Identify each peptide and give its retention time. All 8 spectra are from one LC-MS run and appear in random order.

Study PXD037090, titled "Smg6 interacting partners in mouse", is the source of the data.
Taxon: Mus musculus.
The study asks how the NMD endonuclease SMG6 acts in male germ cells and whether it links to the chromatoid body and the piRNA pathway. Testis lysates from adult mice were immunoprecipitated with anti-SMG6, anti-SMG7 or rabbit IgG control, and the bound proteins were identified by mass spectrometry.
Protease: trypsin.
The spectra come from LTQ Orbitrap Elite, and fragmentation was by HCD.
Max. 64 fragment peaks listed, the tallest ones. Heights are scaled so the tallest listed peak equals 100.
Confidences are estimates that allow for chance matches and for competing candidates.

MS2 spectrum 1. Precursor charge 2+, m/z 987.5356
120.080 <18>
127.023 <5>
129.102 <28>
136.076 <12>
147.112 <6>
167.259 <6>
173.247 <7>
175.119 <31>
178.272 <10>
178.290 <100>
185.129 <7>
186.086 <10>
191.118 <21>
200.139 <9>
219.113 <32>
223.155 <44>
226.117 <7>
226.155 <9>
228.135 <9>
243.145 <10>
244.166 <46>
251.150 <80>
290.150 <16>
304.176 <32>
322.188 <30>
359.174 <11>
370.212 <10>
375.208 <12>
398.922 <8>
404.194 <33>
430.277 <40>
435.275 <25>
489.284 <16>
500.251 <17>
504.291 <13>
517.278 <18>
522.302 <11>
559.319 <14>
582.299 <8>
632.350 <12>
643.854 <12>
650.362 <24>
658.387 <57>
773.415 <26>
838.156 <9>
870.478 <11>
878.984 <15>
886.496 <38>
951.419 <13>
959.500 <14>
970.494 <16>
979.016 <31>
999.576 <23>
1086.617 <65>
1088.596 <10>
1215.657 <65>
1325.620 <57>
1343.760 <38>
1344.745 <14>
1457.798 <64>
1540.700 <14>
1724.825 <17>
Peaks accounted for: y1 175.119, y4 430.277, y5 559.319, y6 658.387, y7 773.415, y8 886.496, y9 999.576, y10 1086.617, y11 1215.657, y12 1343.760, y13 1457.798, b2 219.113, b3 290.150, b4 404.194, b5 517.278, b5-NH3 500.251, a2 191.118, a5 489.284, parent-NH3^2 979.016, internal AN 186.086, internal NI-CO 200.139, internal NI 228.135, internal NK 243.145, F immonium 120.080
Best hit: FAANINKESIIDVEGVVR
Conf.: very high, 99%
Elution time: 22.5 minutes

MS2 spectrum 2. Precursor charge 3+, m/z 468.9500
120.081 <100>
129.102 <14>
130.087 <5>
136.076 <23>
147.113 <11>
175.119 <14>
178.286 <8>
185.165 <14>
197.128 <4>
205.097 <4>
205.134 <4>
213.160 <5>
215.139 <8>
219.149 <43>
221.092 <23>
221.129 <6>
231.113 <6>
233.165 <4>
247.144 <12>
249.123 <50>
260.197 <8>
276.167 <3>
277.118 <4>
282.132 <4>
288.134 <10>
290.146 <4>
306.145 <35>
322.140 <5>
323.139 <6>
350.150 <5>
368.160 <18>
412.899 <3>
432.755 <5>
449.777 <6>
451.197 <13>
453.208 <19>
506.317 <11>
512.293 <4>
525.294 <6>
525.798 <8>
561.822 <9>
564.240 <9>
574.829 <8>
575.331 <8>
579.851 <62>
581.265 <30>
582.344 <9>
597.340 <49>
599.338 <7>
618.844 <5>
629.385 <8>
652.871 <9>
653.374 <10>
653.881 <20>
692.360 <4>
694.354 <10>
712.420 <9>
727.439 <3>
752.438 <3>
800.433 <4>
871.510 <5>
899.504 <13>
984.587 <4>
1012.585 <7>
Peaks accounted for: y1 147.113, y2 260.197, y9^2 449.777, y10^2 506.317, y11^2 579.851, y12^2 629.385, b2 247.144, y1-H2O 129.102, y1-NH3 130.087, a2 219.149, F immonium 120.081
Best hit: FVFLARPTGGVLK
Conf.: very high, 99%
Elution time: 20.2 minutes

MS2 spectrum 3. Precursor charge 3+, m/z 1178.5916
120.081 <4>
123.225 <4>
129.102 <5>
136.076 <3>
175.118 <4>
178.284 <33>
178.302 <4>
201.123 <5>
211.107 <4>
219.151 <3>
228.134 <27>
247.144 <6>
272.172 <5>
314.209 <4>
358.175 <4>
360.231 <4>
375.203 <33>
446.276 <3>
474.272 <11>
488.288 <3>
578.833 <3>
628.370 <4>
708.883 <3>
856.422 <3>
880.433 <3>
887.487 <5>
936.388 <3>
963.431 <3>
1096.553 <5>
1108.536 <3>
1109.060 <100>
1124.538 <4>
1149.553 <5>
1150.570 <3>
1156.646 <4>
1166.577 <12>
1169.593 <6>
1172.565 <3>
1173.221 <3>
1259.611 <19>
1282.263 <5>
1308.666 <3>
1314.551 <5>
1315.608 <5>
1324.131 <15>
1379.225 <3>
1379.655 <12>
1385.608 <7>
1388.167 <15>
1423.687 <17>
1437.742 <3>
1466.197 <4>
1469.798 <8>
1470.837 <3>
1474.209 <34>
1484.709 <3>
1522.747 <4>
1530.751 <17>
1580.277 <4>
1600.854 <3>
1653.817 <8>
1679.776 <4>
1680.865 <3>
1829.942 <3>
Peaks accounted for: y1 175.118, y2 272.172, y10 1156.646, y10^2 578.833, y12^2 708.883, y14 1600.854, y19^2 1109.060, y20^2 1166.577, y21^2 1259.611, y22^2 1324.131, y23^2 1388.167, y24^2 1423.687, y25^2 1474.209, y26^2 1530.751, y27^2 1580.277, y28^2 1653.817, b2 228.134, b3 375.203, b4 474.272, y22-NH3^2 1315.608, y23-NH3^2 1379.655, b2-NH3 211.107, b3-NH3 358.175, a4 446.276, internal SL 201.123, internal FV-CO 219.151, internal FV 247.144, internal VIT 314.209, internal FVI 360.231, internal QFVI 488.288, F immonium 120.081
Best hit: VQFVITAQEWDPNFEEALMENPSLAFVRPR
Conf.: very high, 99%
Elution time: 35.0 minutes

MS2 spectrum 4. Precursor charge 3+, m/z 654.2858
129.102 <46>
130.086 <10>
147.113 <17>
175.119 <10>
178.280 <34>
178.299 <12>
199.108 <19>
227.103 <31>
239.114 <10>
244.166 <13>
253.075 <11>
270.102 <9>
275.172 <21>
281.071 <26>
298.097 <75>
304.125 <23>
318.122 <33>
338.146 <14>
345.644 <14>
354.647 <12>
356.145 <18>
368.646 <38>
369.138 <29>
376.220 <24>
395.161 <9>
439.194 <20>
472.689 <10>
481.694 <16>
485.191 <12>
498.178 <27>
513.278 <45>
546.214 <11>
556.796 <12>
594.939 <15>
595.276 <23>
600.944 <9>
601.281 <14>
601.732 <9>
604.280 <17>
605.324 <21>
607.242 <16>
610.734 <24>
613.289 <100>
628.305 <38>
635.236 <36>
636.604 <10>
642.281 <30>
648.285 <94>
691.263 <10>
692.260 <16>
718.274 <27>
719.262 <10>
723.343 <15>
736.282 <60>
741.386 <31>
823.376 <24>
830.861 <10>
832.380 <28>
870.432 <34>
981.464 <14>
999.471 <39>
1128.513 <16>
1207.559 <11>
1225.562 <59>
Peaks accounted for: y1 147.113, y3 275.172, y4 376.220, y5 513.278, y6 628.305, y7 741.386, y8 870.432, y9 999.471, y10 1128.513, y11 1225.562, y11^2 613.289, y15^2 832.380, y16^3 600.944, b2 298.097, b3 369.138, b4 498.178, b5 635.236, b5^2 318.122, b6 736.282, b6^2 368.646, b8^2 481.694, b9^2 546.214, b10^2 610.734, y1-H2O 129.102, y1-NH3 130.086, y9-H2O 981.464, y11-H2O 1207.559, y11-H2O^2 604.280, y13-H2O^2 723.343, y15-H2O^2 823.376, b6-H2O 718.274, b8-H2O^2 472.689, b10-H2O^2 601.732, a2 270.102, a5 607.242, parent-H2O^3 648.285, internal TP 199.108, internal PE 227.103, internal HT 239.114, internal HAE 338.146, internal PEE 356.145, internal AEHT 439.194, internal PEEE 485.191, y16^3 13C 601.281
Best hit: C[+57.0215]HAEHTPEEEIDHTGAK
Conf.: very high, 99%
Elution time: 8.5 minutes

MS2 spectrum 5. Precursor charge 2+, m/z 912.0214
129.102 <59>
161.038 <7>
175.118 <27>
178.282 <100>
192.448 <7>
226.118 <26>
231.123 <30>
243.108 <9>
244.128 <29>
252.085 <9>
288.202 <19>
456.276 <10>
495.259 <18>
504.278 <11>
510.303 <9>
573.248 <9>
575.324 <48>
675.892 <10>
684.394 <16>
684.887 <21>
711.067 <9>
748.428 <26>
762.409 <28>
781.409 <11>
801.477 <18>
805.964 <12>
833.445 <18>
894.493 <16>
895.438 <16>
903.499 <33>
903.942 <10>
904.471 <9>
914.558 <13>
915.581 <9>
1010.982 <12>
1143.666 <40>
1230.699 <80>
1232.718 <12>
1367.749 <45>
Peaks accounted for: y1 175.118, y2 288.202, y4 504.278, y5 575.324, y7 801.477, y8 914.558, y10 1143.666, y11 1230.699, y12 1367.749, y12^2 684.394, y13^2 748.428, b4 456.276, b7 781.409, parent-NH3^2 903.499, internal DK 244.128
Best hit: VLDKHSTQLLLASELR
Conf.: very high, 99%
Elution time: 19.0 minutes

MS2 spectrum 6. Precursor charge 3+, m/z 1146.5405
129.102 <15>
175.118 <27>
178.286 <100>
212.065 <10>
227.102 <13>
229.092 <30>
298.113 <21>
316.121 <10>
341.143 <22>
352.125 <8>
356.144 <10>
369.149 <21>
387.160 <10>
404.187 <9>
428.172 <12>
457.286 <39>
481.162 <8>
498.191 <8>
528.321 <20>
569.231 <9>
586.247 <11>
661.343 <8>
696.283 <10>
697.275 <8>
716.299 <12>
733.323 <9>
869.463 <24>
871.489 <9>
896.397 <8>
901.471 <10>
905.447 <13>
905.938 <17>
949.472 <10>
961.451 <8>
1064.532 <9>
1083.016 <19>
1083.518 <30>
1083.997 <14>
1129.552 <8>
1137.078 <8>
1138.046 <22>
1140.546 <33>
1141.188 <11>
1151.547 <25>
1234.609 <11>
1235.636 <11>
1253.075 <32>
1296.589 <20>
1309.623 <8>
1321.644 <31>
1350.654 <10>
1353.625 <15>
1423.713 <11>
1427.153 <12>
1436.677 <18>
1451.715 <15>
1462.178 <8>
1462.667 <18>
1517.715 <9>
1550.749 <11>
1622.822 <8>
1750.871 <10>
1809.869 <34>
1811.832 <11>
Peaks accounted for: y1 175.118, y4 457.286, y5 528.321, y8 901.471, y9 1064.532, y10 1151.547, y12 1321.644, y12^2 661.343, y13 1436.677, y16 1809.869, y16^2 905.447, y19^2 1083.016, y22^2 1253.075, y23^2 1296.589, y26^2 1462.178, b2 229.092, b3 316.121, b4 387.160, b6 586.247, b7 733.323, y17-NH3^2 961.451, y27-NH3^2 1517.715, b2-NH3 212.065, b3-H2O 298.113, b4-H2O 369.149, b5-NH3 498.191, b6-NH3 569.231, b7-NH3 716.299, b13-NH3 1353.625, parent-H2O^3 1140.546, internal PE 227.102, internal PEN 341.143, internal PEE 356.144, internal SPEN 428.172, internal PENPEE 696.283, y19^2 13C 1083.518, y26^2 13C 1462.667
Best hit: NNSAQAFLSPENPEEPYLDGISYNC[+57.0215]VAPGKR
Conf.: very high, 99%
Elution time: 24.4 minutes

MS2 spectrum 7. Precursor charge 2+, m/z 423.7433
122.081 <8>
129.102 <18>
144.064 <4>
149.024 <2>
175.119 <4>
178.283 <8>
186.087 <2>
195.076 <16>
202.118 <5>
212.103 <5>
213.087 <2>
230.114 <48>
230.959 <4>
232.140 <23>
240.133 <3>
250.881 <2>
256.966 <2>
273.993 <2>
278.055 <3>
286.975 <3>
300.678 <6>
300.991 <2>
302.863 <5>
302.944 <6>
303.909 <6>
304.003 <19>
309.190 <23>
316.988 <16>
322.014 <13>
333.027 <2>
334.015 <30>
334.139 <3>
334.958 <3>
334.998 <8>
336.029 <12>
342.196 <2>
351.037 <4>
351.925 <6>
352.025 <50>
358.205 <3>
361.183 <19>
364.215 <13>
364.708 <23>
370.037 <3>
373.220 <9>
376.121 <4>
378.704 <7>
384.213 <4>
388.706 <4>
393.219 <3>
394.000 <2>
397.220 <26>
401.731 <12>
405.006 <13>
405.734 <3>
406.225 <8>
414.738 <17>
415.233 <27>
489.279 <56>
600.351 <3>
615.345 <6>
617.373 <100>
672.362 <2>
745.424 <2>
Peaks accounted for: y1 175.119, y2 232.140, y3 361.183, y4 489.279, y5 617.373, y5^2 309.190, y6 745.424, y6^2 373.220, b2 230.114, b3 358.205, b5 615.345, b6 672.362, y5-NH3 600.351, y5-NH3^2 300.678, y6-H2O^2 364.215, y6-NH3^2 364.708, b2-H2O 212.103, b2-NH3 213.087, a2 202.118, parent-H2O^2 414.738, parent-NH3^2 415.233
Best hit: TQKKEGR
Conf.: very high, 99%
Elution time: 0.2 minutes

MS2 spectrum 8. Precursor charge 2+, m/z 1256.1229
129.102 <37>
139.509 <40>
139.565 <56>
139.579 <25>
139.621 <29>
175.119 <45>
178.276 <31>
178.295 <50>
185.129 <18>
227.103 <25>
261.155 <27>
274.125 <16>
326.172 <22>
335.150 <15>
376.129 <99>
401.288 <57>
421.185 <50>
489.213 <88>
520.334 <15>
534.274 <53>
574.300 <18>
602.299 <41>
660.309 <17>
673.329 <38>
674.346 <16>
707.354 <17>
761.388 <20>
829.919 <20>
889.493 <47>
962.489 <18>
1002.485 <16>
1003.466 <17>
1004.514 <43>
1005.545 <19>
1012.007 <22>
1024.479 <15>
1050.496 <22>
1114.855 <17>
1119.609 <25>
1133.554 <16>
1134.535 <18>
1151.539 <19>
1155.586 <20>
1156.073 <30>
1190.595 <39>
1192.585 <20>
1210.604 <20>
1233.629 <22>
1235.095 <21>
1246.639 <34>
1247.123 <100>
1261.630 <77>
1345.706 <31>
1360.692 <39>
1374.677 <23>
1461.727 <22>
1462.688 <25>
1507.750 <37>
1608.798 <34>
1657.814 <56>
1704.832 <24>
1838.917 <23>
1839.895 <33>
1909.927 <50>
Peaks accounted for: y2 261.155, y3 421.185, y4 534.274, y6 761.388, y7 889.493, y8 1004.514, y9 1190.595, y10 1261.630, y11 1360.692, y13 1608.798, y15 1838.917, y16 1909.927, y17^2 1012.007, b3 376.129, b4 489.213, b5 602.299, b6 673.329, b10 1151.539, b13 1507.750, y1-H2O 129.102, b10-NH3 1134.535, a5 574.300, parent-H2O^2 1247.123, internal LA 185.129
Best hit: C[+57.0215]SQLLATETFVAWDKNILC[+57.0215]NK
Conf.: very high, 99%
Elution time: 28.8 minutes